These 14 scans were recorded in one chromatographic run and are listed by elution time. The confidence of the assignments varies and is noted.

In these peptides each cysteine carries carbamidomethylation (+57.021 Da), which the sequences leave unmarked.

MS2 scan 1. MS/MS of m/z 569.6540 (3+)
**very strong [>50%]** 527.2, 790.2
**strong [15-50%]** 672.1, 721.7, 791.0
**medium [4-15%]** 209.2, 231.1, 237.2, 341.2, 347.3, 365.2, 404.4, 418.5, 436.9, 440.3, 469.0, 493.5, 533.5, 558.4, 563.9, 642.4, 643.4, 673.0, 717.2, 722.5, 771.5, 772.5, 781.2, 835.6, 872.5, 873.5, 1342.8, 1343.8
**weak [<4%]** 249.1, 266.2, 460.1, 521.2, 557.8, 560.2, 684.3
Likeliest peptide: KHVPIFITEAMVGHK (prob. 99%)
Source protein: Small ribosomal subunit protein uS19 (rpsS, U1GDL4); Residues the ladder does not order: P4-F6, A10-M11, G13-K15
Fragment annotation: 249.1 b2-NH3; 341.2 y3; 347.3 b3-H2O; 365.2 b3; 418.5 b7^2; 436.9 y8^2; 440.3 y4; 469.0 b8^2; 493.5 y9^2; 527.2 y14^3; 533.5 b9^2; 557.8 y10-H2O^2; 563.9 prec-H2O^3; 642.4 y6; 643.4 y6 iso1; 672.1 y12^2; 721.7 y13^2; 771.5 y7; 772.5 y7 iso1; 790.2 y14^2; 835.6 b7; 872.5 y8; 873.5 y8 iso1; 1342.8 y12; 1343.8 y12 iso1

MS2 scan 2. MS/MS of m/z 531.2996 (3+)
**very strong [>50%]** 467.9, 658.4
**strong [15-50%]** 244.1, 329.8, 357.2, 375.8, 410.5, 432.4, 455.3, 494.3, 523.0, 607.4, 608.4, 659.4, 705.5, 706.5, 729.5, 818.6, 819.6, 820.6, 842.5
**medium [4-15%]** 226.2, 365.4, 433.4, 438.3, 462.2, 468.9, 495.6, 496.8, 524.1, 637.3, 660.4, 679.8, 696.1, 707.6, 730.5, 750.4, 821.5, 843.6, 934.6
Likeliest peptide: DHRDIILAPVVSEK (prob. 90%)
Source protein: Large ribosomal subunit protein uL23 (rplW, U1ETM8); Residues the ladder does not order: D1-I5, P9-V10, V11-K14
Fragment annotation: 329.8 y6^2; 365.4 y7^2; 375.8 b6^2; 432.4 b7^2; 462.2 y4; 467.9 b8^2; 637.3 b5; 658.4 y6; 659.4 y6 iso1; 729.5 y7; 730.5 y7 iso1; 750.4 b6; 842.5 y8; 843.6 y8 iso1; 934.6 b8

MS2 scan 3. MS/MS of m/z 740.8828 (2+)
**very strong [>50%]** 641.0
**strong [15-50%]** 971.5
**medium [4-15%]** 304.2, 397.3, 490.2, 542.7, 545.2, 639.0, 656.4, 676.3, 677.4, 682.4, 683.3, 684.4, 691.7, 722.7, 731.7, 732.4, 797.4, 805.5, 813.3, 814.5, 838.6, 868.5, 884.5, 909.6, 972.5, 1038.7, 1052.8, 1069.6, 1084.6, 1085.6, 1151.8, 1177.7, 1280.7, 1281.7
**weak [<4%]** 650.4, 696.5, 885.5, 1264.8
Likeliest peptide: VTPVLSAHWGEER (prob. 99%)
Source protein: NADH-quinone oxidoreductase subunit F (H641_05903, U1FA80); Residues the ladder does not order: V1-T2, P3-V4, G10-E11, E12-R13
Fragment annotation: 304.2 y2; 397.3 b4; 490.2 y4; 641.0 y11^2; 650.4 b7-H2O; 676.3 y5; 677.4 y5 iso1; 682.4 y12-H2O^2; 731.7 prec-H2O^2; 805.5 b8; 813.3 y6; 814.5 y6 iso1; 884.5 y7; 885.5 y7 iso1; 971.5 y8; 972.5 y8 iso1; 1084.6 y9; 1177.7 b11; 1280.7 y11

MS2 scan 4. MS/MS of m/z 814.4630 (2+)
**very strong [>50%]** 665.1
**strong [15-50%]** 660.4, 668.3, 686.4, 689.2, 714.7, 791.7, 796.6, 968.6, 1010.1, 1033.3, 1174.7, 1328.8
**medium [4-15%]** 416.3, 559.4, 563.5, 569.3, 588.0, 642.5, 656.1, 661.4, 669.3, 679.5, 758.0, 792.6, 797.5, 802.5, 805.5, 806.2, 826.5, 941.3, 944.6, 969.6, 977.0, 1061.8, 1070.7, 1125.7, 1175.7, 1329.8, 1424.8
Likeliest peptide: LSVPSSIQRPPYVGK (prob. 99%)
Source protein: Methionine aminopeptidase (map, U1EVP3); Residues the ladder does not order: P4-I7, Q8-R9, P11-V13, G14-K15
Fragment annotation: 563.5 y5; 642.5 y6-H2O; 656.1 y12-H2O^2; 660.4 y6; 661.4 y6 iso1; 665.1 y12^2; 714.7 y13^2; 758.0 y14^2; 805.5 prec-H2O^2; 944.6 y8; 968.6 b9; 969.6 b9 iso1; 1328.8 y12; 1329.8 y12 iso1; 1424.8 b13

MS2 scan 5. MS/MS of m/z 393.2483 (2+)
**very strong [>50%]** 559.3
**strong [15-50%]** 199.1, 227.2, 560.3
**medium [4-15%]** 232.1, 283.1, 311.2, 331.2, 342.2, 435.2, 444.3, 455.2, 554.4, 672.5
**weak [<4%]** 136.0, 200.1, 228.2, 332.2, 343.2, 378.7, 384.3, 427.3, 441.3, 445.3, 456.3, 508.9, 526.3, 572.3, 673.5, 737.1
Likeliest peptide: LLDLVGR (prob. 99%)
Source protein: RNA helicase (H641_02252, U1FE28); Residues the ladder does not order: G6-R7
Fragment annotation: 199.1 a2; 227.2 b2; 232.1 y2; 331.2 y3; 342.2 b3; 384.3 prec-H2O^2; 444.3 y4; 445.3 y4 iso1; 455.2 b4; 456.3 b4 iso1; 554.4 b5; 559.3 y5; 560.3 y5 iso1; 672.5 y6; 673.5 y6 iso1

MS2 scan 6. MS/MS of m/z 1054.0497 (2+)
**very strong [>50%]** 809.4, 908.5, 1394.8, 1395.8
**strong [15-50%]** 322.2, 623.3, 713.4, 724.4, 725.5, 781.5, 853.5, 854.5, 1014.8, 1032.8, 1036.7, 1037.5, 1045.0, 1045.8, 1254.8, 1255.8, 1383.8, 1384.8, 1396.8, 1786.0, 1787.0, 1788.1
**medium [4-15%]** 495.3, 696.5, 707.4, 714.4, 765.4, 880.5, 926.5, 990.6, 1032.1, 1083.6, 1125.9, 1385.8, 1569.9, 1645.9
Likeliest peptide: MLIAQRPTLTEESVSEFR (prob. 90%)
Source protein: DNA-directed RNA polymerase subunit alpha (rpoA, U1ETJ2); Residues the ladder does not order: M1-R6, P7-L9, T10-E11, S13-V14, S15-E16, F17-R18
Fragment annotation: 322.2 y2; 696.5 b6-NH3; 707.4 y6-NH3; 713.4 b6; 714.4 b6 iso1; 724.4 y6; 725.5 y6 iso1; 853.5 y7; 854.5 y7 iso1; 1045.0 prec-H2O^2; 1083.6 y9; 1254.8 b11; 1255.8 b11 iso1; 1383.8 b12; 1384.8 b12 iso1; 1394.8 y12; 1569.9 b14; 1786.0 b16

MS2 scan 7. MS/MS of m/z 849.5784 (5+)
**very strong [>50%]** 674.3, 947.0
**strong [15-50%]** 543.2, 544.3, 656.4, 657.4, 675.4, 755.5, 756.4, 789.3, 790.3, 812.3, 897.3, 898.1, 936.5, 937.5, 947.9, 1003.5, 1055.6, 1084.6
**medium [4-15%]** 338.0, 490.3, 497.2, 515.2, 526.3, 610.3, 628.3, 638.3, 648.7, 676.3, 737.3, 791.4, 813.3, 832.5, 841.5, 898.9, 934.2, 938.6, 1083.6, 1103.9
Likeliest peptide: ATFMPKPFSQCPGSGMHTHVSLFEGDENAFFDPSDEAR (prob. 60%)
Fragment annotation: 338.0 y6^2; 490.3 y4; 656.4 y6-H2O; 657.4 y6-H2O iso1; 674.3 y6; 675.4 y6 iso1; 755.5 b7-H2O or y20-H2O^3; 789.3 y7; 790.3 y7 iso1; 936.5 y8; 1083.6 y9

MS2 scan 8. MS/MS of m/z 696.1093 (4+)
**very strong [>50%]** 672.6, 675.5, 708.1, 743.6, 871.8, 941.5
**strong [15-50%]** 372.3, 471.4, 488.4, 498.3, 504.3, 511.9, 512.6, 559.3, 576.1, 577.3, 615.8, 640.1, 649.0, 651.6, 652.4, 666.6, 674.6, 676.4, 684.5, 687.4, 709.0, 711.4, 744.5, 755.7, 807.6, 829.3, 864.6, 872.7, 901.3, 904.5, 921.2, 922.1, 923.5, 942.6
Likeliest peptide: GLEYLTHSAEELAAQQVPTPSDVVAR (prob. 90%)
Residues the ladder does not order: G1-S8, A9-E11, P18-T19, P20-S21, D22-R26
Fragment annotation: 372.3 y7^2; 471.4 y9^2; 559.3 y5; 615.8 b11^2; 649.0 y12^2; 672.6 b12^2; 684.5 y13^2; 708.1 b13^2; 743.6 b14^2 or y7; 807.6 b15^2; 871.8 b16^2; 901.3 b8; 921.2 b17^2; 941.5 y9; 942.6 y9 iso1

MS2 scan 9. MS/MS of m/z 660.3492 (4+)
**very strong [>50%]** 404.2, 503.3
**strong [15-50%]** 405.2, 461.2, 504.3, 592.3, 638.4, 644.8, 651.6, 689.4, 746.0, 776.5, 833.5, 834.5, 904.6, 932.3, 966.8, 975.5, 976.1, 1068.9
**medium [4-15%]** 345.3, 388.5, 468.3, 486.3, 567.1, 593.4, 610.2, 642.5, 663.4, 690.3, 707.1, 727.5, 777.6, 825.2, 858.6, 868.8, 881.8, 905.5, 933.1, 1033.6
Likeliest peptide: IADVGVVKDLASHDIDLTSWVTQR (prob. 90%)
Source protein: Dehydrogenase (L860_08840, A0A9X5LTY0); Residues the ladder does not order: I1-D16, T22-R24
Fragment annotation: 345.3 y5^2; 404.2 y3; 405.2 y3 iso1; 486.3 y4-NH3; 503.3 y4; 504.3 y4 iso1; 689.4 y5; 690.3 y5 iso1; 746.0 b21^3; 776.5 y6; 777.6 y6 iso1; 825.2 b16^2; 881.8 b17^2; 932.3 b18^2; 966.8 b19-H2O^2; 975.5 b19^2; 1033.6 y18-H2O^2; 1068.9 b20^2

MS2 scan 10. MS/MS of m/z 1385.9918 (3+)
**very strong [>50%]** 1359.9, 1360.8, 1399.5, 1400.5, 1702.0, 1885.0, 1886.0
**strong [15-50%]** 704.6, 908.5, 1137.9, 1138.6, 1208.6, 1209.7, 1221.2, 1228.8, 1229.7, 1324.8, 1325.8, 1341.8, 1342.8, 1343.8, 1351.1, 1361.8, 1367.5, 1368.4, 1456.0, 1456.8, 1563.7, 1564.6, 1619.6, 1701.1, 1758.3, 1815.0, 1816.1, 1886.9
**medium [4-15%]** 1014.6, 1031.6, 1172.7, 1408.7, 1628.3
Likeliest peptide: TLVNTNIFQSQIPGGMLSNM(+15.99)ESQLEAQGAGDRMDEVMK (prob. 45%); alternatively TLVNTNIFQSQIPGGM(+15.99)LSNMESQLEAQGAGDRMDEVMK (prob. 20%); alternatively TLVNTNIFQSQIPGGMLSNMESQLEAQGAGDRMDEVM(+15.99)K (prob. 10%); alternatively TLVNTNIFQSQIPGGMLSNMESQLEAQGAGDRM(+15.99)DEVMK (prob. 10%)
Too few site-determining ions to place the modification firmly.
Source protein: Oxaloacetate decarboxylase (H641_04583, U1FCV3)
Fragment annotation, assuming the first: 704.6 y13^2; 908.5 y7; 1014.6 b9-NH3; 1031.6 b9; 1137.9 b21-H2O^2; 1208.6 y11; 1209.7 y11 iso1; 1341.8 b12-H2O or y25-H2O^2; 1359.9 b12; 1360.8 b12 iso1; 1399.5 y26^2; 1456.0 y27^2; 1456.8 b13; 1701.1 y31^2; 1702.0 b16; 1815.0 b17; 1816.1 b17 iso1; 1885.0 b18-NH3; 1886.0 b18-NH3 iso1

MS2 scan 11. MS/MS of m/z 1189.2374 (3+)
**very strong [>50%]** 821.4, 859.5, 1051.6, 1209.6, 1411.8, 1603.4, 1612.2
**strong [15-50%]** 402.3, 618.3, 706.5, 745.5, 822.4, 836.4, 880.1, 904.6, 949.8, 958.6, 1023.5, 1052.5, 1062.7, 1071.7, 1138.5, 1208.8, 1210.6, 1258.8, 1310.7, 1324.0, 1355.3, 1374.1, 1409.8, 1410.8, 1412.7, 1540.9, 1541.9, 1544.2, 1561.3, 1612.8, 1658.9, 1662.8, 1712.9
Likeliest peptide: AGREYEDMVSATCQLSGGLMSNHLVNWLTPTK (prob. 90%)
Residues the ladder does not order: A1-D7, M8-S10, C13-L19, S21-N22, W27-K32
Fragment annotation: 402.3 b7-H2O^2; 745.5 y6; 821.4 b7; 822.4 b7 iso1; 859.5 y7; 958.6 y8; 1023.5 a9; 1051.6 b9 or y28^3; 1071.7 y9; 1138.5 b10; 1208.8 y10; 1209.6 b11; 1210.6 b11 iso1; 1310.7 b12; 1409.8 y12; 1410.8 y12 iso1; 1540.9 y13; 1541.9 y13 iso1

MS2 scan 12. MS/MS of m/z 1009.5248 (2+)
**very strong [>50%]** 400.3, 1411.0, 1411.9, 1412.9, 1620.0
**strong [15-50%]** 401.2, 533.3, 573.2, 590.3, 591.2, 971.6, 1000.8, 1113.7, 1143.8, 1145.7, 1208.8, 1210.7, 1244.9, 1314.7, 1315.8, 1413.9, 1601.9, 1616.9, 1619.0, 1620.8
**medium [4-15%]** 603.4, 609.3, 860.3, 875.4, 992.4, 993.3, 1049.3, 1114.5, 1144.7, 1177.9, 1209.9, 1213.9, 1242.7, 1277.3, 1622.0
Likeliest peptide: SQGMGFPAVQLM(+15.99)ELIPGVK (prob. 60%)
Fragment annotation: 400.3 y4; 590.3 b6-H2O; 875.4 b9; 1000.8 prec-H2O^2; 1143.8 y10; 1144.7 y10 iso1; 1242.7 y11; 1411.0 y13; 1601.9 b15-NH3; 1619.0 b15

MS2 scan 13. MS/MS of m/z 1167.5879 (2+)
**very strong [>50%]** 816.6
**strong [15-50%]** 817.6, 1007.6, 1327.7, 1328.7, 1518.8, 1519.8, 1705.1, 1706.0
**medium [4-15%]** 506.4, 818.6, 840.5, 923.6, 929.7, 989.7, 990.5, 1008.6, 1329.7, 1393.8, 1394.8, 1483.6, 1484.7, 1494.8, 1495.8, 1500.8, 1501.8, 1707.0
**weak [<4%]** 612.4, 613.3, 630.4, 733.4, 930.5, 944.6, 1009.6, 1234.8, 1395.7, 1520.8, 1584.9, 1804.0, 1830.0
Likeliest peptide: VTDADQPLTSDDFLPGGVAFLR (prob. 90%)
Source protein: Tyrosine--tRNA ligase (tyrS, U1F7P7); Residues the ladder does not order: V1-Q6, P7-L8, S10-F13, P15-V18, A19-R22
Fragment annotation: 506.4 y4; 612.4 b6-H2O; 630.4 b6; 816.6 y8; 817.6 y8 iso1; 840.5 b8; 923.6 b9-H2O; 929.7 y9; 1393.8 y13; 1394.8 y13 iso1; 1494.8 y14; 1495.8 y14 iso1; 1500.8 b14-H2O; 1501.8 b14-NH3; 1518.8 b14; 1519.8 b14 iso1; 1705.1 y16; 1706.0 y16 iso1

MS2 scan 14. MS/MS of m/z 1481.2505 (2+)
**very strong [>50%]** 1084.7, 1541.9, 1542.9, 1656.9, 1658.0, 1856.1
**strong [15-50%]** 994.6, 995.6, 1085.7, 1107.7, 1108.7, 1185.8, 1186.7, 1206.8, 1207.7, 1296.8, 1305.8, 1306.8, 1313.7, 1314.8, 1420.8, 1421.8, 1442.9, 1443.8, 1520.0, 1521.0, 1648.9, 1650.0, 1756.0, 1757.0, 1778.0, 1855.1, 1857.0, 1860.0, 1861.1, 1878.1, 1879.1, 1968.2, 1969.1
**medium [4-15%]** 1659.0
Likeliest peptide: IGITDMPHEIVVDVEQTPEEIEAQLR (prob. 90%)
Source protein: ATP-binding protein (L860_03640, A0A9X5R190); Residues the ladder does not order: I1-E9, P18-R26
Fragment annotation: 994.6 b9; 995.6 b9 iso1; 1084.7 y9; 1085.7 y9 iso1; 1107.7 b10; 1108.7 b10 iso1; 1185.8 y10; 1186.7 y10 iso1; 1206.8 b11; 1207.7 b11 iso1; 1296.8 y11-NH3; 1305.8 b12; 1306.8 b12 iso1; 1313.7 y11; 1314.8 y11 iso1; 1420.8 b13; 1421.8 b13 iso1; 1442.9 y12; 1443.8 y12 iso1; 1520.0 b14; 1521.0 b14 iso1; 1541.9 y13; 1542.9 y13 iso1; 1648.9 b15; 1650.0 b15 iso1; 1656.9 y14; 1658.0 y14 iso1; 1756.0 y15; 1757.0 y15 iso1; 1855.1 y16; 1856.1 y16 iso1; 1860.0 b17-H2O; 1878.1 b17; 1968.2 y17; 1969.1 y17 iso1

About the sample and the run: The sample comes from Cutibacterium granulosum DSM 20700. The protein sample was treated with trypsin for digestion. The mass spectrometer used was Orbitrap Fusion Lumos, with CID as the fragmentation method. Fragments were measured at unit resolution, so match them within 0.5 m/z.